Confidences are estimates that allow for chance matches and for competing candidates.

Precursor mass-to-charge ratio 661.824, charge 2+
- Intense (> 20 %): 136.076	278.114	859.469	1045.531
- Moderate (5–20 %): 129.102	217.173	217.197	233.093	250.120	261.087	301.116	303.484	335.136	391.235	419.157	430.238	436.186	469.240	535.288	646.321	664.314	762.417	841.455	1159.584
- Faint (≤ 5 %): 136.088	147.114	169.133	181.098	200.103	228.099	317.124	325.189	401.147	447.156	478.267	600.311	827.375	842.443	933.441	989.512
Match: YNGEPVQGSPFK [high]
Calculated mass: 1321.6303 Da | Backbone bonds with an ion: 9 of 11 | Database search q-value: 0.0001
Peak assignments:
  147.114 y1
  391.235 y3
  478.267 y4
  535.288 y5
  762.417 y7
  859.469 y8
  430.238 y8^2
  1045.531 y10
  1159.584 y11
  278.114 b2
  335.136 b3
  129.102 y1-18
  646.321 y6-17
  841.455 y8-18
  842.443 y8-17
  261.087 b2-17
  317.124 b3-18
  447.156 b4-17
  827.375 b8-18
  250.120 a2
  301.116 int(NGE)
  325.189 int(PVQ)
  469.240 int(PVQGS)
  136.076 imm(Y)

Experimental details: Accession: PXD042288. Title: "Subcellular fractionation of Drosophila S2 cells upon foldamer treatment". Sample origin: Drosophila melanogaster. Digestion was done with trypsin. Which instrument and fragmentation? Q Exactive HF and HCD.